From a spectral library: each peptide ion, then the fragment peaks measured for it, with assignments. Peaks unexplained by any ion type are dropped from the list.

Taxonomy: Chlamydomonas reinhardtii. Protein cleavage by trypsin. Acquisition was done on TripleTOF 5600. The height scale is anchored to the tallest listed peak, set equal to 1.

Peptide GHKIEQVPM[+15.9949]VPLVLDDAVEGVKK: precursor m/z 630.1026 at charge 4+
275.205 = 0.20 y2
344.145 = 0.20 int(LDD)
344.168 = 1.00 int(VPM[+15.9949])
357.176 = 0.20 int(EQV)
388.207 = 0.20 b7-NH3++
396.724 = 0.20 b7++
397.223 = 0.20 b7++ iso1
431.300 = 0.40 y4
436.268 = 0.40 b4
537.298 = 0.20 y10++
560.346 = 0.60 y5
565.308 = 0.20 b5
568.295 = 0.60 b10++
575.993 = 0.60 y16+++
653.365 = 0.20 b18+++
675.360 = 0.20 b6-H2O
691.897 = 0.20 y13++
693.373 = 0.40 b6
730.449 = 0.20 y7
792.438 = 0.60 b7
845.471 = 0.40 y8
863.478 = 0.60 y16++
960.501 = 0.40 y9
1073.580 = 0.60 y10
1172.646 = 0.20 y11
1382.812 = 0.20 y13
Reliability: 0.99

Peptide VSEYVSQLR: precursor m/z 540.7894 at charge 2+
159.110 = 0.08 a2
175.119 = 0.08 y1
298.139 = 0.17 b3-H2O
316.149 = 0.08 b3
380.147 = 0.08 int(SEY)
416.263 = 0.33 y3
486.268 = 0.08 y4-NH3
503.296 = 1.00 y4
578.280 = 0.08 b5
602.357 = 0.25 y5
765.432 = 0.50 y6
894.466 = 0.17 y7
981.505 = 0.33 y8
Reliability: 0.99

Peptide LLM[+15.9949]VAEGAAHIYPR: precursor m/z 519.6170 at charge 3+
175.121 = 0.14 y1
199.182 = 0.14 a2
227.179 = 0.14 b2
272.177 = 0.14 y2
343.197 = 0.14 y5++
374.212 = 0.14 b3
418.206 = 0.14 y3-NH3
435.240 = 0.86 y3
444.230 = 0.14 y12+++
473.280 = 0.14 b4
507.270 = 0.28 y9++
542.787 = 0.42 y10++
548.322 = 0.71 y4
592.321 = 0.28 y11++
633.837 = 0.14 y12-CH4SO++
665.837 = 1.00 y12++
685.371 = 0.14 y5
722.392 = 0.14 y13++
756.408 = 0.28 y6
827.469 = 0.28 y7
884.483 = 0.56 y8
1013.510 = 0.14 y9
1084.554 = 0.42 y10
Reliability: 0.99

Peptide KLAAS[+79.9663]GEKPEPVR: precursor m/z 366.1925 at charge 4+
257.158 = 0.04 y2-NH3
274.184 = 0.29 y2
285.225 = 0.03 a3
290.164 = 0.05 y5-H2O++
295.212 = 0.03 b3-H2O
296.193 = 0.13 b3-NH3
299.166 = 0.02 y5++
313.225 = 0.08 b3
320.177 = 0.02 b7-H3PO4++
324.153 = 0.02 int(PEP)
326.174 = 0.03 int(EPV)
341.697 = 0.79 p-H3PO4++++
341.949 = 0.74 p-H3PO4++++ iso1
353.228 = 0.05 y3-H2O
354.213 = 0.11 y3-NH3
363.222 = 0.03 y6++
371.240 = 1.00 y3
384.262 = 0.04 b4
418.737 = 0.04 y7-H2O++
456.250 = 0.08 y8++
482.270 = 0.18 y4-H2O
490.764 = 0.08 y9-H3PO4++
497.275 = 0.04 b10-H3PO4++
500.283 = 0.04 y4
510.307 = 0.04 b6-H3PO4
526.285 = 0.07 y10-H3PO4++
561.806 = 0.04 y11-H3PO4++
579.334 = 0.03 y5-H2O
597.344 = 0.36 y5
639.337 = 0.06 b7-H3PO4
Reliability: 0.99